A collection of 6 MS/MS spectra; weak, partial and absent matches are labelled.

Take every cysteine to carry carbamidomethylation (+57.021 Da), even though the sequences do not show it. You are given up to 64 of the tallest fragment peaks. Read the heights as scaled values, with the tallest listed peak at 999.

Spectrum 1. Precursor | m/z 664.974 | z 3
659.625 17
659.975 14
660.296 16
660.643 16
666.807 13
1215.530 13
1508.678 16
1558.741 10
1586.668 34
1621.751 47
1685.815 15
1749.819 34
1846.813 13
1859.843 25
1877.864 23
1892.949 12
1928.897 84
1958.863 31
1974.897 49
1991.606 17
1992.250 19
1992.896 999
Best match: DQQLEALQQEHLDLM(ox)K + a potassium ion in place of a proton (+37.956 Da) (site open)
Estimated confidence: weak, 40%
Fragment assignments: 1508.68 (y12+), 1621.75 (y13+ +L), 1749.82 (y14+ +Q), 1877.86 (y15+ +Q), 1586.67 (b13+), 1846.81 (b15+ +LM(ox)), 1685.82 (y14-CH4SO+), 1859.84 (y15-H2O+), 1992.90 (parent+)

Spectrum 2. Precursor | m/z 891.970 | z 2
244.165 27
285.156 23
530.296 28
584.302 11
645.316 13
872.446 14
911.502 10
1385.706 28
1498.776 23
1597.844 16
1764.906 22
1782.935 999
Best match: ANVLGEAQKLNDSQAPK
Estimated confidence: very strong, 99%
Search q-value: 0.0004
Protein match: Immunoglobulin G-binding protein A (spa, P38507)
Cleavage: one end was not made by the enzyme
Residues the ladder does not order: A1-N2, G5-E6, A7-K9, L10-N11, S13-A15, P16-K17
Fragment assignments: 244.17 (y2+ +PK), 530.30 (y5+ +SQA), 645.32 (y6+ +D), 872.45 (y8+ +LN), 1385.71 (y13+), 1498.78 (y14+ +L), 1597.84 (y15+ +V), 285.16 (b3+ +ANV), 584.30 (b6+ +LGE), 911.50 (b9+ +AQK), 1782.94 (parent+)

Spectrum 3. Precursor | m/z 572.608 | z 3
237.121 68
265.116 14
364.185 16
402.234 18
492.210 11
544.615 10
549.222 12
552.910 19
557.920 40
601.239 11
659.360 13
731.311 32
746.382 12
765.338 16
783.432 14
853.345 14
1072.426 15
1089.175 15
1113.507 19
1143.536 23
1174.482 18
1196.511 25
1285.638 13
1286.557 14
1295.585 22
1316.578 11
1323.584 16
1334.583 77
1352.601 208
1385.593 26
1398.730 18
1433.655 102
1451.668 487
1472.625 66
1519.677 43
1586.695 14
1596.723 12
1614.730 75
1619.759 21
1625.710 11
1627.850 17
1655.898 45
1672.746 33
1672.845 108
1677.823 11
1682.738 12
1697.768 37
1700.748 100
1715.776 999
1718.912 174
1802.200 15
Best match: TYVGVVDGENELASPK plus a potassium ion in place of a proton (+37.956 Da), site not determined
Estimated confidence: strong, 90%
Protein match: Villin-1 (VIL1, P09327)
Fragment assignments: 402.23 (y4+), 549.22 (y10++), 1196.51 (y11+ +V), 1295.59 (y12+ +V), 1352.60 (y13+ +G), 1451.67 (y14+ +V), 1614.73 (y15+ +Y), 265.12 (b2+ +TY), 364.19 (b3+ +V), 1072.43 (b10+), 1385.59 (b13+ +ELA), 1472.63 (b14+ +S), 1334.58 (y13-H2O+), 1433.66 (y14-H2O+), 1596.72 (y15-H2O+), 237.12 (a2+), 1715.78 (parent+)

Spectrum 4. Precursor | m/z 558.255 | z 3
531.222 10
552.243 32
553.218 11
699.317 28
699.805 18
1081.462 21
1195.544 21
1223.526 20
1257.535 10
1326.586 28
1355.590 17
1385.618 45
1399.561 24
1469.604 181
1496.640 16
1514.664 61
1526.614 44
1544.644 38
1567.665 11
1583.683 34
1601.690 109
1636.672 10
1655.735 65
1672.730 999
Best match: none found

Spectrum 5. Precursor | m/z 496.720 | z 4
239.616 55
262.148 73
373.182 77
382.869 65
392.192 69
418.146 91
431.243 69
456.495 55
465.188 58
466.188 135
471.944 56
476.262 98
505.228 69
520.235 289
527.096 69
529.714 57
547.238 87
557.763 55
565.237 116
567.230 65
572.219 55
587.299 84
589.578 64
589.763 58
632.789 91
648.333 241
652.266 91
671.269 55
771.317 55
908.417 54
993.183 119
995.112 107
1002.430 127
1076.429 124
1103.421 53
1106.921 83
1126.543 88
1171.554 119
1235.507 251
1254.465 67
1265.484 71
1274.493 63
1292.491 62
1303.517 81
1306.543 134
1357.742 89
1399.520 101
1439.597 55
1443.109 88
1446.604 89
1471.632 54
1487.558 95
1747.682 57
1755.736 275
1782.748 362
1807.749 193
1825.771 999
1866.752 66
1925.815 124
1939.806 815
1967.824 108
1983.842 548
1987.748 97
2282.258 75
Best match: none found

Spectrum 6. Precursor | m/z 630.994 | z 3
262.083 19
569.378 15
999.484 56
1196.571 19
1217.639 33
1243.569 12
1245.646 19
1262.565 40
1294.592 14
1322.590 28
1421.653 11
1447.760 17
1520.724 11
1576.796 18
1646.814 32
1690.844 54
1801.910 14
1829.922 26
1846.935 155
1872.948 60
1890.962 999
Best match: TVNELQNLTAAEVVVPR with a calcium ion in place of two protons (+37.947 Da); the site is not settled
Estimated confidence: weak, 40%
Fragment assignments: 569.38 (y5+), 1447.76 (y13+), 1576.80 (y14+ +E), 1690.84 (y15+ +N), 1322.59 (b12+), 1421.65 (b13+ +V), 1520.72 (b14+ +V), 1294.59 (a12+), 1890.96 (parent+)

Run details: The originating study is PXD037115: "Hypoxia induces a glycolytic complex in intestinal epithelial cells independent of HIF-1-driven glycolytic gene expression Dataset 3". Taxonomy: Homo sapiens. The study asks how hypoxia promotes glycolysis beyond HIF-1-driven transcription of glycolytic enzymes. Rate-limiting glycolytic enzymes were immunoprecipitated from Caco-2 intestinal epithelial cells kept in normoxia or hypoxia (1% O2), and their interactomes were analysed by mass spectrometry. Peptides were generated by digestion with trypsin. Analysis was carried out on Q Exactive. Where isotope peaks gave a fragment's charge, it was converted to its singly charged m/z.